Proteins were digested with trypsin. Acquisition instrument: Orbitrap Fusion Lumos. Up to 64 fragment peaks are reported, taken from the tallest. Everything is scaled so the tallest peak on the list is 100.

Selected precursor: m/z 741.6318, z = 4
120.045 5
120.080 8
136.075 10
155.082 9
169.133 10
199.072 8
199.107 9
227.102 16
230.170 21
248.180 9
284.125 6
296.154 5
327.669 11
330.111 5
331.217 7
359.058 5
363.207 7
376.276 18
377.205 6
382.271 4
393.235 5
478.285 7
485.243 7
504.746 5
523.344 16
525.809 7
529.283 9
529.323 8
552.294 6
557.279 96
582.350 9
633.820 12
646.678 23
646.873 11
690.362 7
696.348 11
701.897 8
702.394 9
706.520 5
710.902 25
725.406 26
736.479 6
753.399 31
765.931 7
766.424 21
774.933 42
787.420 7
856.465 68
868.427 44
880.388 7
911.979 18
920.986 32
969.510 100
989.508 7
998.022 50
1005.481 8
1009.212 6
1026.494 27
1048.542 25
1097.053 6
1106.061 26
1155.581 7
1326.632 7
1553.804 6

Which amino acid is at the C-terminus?
Residue: lysine (K).

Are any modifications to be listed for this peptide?
Yes, as follows: a TMT 6/10/11-plex tag on K24.

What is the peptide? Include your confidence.
RQASGGPVDTGPEYQQELERELFK(tmt) (99%)

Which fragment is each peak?
* 120.080 = immonium F
* 136.075 = immonium Y
* 155.082 = internal-GP
* 199.107 = internal-PE-28
* 227.102 = internal-PE
* 230.170 = intact tag
* 284.125 = internal-GPE
* 327.669 = b7^2
* 376.276 = y1
* 377.205 = b8^2
* 485.243 = b10^2
* 504.746 = b11-18^2
* 523.344 = y2
* 525.809 = y6^2
* 529.283 = a6
* 557.279 = b6
* 582.350 = y7^2
* 646.678 = y13^3
* 646.873 = y8^2
* 701.897 = y9-18^2
* 702.394 = y9-17^2
* 710.902 = y9^2
* 725.406 = a8
* 753.399 = b8
* 765.931 = y10-18^2
* 766.424 = y10-17^2
* 774.933 = y10^2
* 856.465 = y11^2
* 868.427 = b9
* 911.979 = y12-18^2
* 920.986 = y12^2
* 969.510 = y13^2
* 989.508 = y14-17^2
* 998.022 = y14^2
* 1026.494 = b11
* 1048.542 = y15^2
* 1097.053 = y16-18^2
* 1106.061 = y16^2